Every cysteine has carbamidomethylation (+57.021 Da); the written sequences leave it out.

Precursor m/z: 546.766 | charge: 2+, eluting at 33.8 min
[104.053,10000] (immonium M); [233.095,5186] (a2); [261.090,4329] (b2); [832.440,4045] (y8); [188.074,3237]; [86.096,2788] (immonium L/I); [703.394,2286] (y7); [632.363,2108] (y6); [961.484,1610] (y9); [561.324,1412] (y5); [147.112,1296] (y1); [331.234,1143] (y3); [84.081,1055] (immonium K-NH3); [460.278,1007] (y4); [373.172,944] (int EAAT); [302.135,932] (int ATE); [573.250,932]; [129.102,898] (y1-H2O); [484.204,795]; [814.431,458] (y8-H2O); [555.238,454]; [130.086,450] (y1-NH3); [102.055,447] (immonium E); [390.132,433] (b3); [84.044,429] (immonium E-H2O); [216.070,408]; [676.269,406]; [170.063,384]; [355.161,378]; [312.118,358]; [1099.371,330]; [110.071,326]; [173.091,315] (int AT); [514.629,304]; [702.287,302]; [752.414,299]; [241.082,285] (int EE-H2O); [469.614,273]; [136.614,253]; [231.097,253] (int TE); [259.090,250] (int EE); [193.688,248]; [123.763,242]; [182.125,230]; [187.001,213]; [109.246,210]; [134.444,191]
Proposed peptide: MEEAATEAIK
Reliability: 99%
Modifications: none
Chemical formula: C45H77N11O18S
Matched intensity: 80%
Cleavages seen: 8 of 9
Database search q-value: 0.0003
Species: Helicobacter pylori
Neutral mass: 1091.517 Da
Order taken from the database: A8-I9

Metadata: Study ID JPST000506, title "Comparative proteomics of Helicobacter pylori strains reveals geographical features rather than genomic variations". Bacterial cell lysates digested with trypsin, with phosphopeptide analysis; LC-MS/MS on Q Exactive and TripleTOF 5600 instruments. Sample details: organism: Helicobacter pylori. Digestion: trypsin.